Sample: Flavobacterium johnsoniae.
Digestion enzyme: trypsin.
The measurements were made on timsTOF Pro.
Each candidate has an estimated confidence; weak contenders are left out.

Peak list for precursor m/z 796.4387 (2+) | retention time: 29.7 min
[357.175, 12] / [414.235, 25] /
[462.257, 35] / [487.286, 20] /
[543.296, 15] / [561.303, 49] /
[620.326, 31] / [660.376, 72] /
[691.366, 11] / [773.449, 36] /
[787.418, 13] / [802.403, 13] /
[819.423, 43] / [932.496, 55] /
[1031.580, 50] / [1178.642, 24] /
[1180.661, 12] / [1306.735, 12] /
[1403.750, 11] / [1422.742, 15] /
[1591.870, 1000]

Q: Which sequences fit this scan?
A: AVDKFVIQASASEVK [firm, 99%]

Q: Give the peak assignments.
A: y4 at 462.26 | y6 at 620.33 | y7 at 691.37 | y8 at 819.42 | y9 at 932.50 | y10 at 1031.58 | y11 at 1178.64 | y12 at 1306.74 | b4 at 414.24 | b5 at 561.30 | b6 at 660.38 | b7 at 773.45 | y8-NH3 at 802.40 | y13-H2O at 1403.75 | b5-H2O at 543.30 | precursor at 1591.87

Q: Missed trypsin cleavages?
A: Yes: after K4 (1 in all).

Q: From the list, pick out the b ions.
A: b4, b5, b6 and b7.